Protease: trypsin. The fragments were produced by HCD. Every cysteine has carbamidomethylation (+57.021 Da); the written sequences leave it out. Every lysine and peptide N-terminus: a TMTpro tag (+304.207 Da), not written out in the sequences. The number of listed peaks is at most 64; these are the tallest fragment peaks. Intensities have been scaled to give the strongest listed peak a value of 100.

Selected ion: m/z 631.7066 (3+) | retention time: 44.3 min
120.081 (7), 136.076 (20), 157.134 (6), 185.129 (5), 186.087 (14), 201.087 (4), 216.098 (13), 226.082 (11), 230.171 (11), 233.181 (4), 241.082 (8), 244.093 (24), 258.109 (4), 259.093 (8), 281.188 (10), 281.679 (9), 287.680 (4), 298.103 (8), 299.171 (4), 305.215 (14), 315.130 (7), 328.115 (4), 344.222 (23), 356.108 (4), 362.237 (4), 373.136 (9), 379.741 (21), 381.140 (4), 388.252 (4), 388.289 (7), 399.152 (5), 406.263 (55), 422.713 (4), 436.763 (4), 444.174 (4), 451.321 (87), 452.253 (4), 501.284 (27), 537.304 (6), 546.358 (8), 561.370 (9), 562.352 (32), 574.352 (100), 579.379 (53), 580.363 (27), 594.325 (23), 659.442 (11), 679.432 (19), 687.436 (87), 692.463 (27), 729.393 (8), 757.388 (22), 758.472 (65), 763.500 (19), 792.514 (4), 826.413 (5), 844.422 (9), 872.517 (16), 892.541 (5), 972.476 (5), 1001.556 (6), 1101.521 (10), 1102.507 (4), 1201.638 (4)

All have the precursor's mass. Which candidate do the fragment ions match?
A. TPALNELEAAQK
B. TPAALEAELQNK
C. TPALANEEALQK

TPALANEEALQK, labeled C.

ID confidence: 99%
Matched peaks: int(AL-CO) (157.134), int(AL) (185.129), int(AN) (186.087), int(EA) (201.087), int(NE-CO) (216.098), int(NE-H2O) (226.082), int(EE-H2O) (241.082), int(NE) (244.093), int(EE) (259.093), y2-NH3(2+) (281.679), int(LAN) (299.171), intact tag (305.215), int(ANE) (315.130), int(NEE) (373.136), b1 (406.263), int(ANEE) (444.174), y1 (451.321), a3 (546.358), y2-H2O (561.370), y2-NH3 (562.352), b3 (574.352), y2 (579.379), a4 (659.442), b4 (687.436), y3 (692.463), b5 (758.472), y4 (763.500), b6 (872.517), y5 (892.541), b7 (1001.556), b9 (1201.638)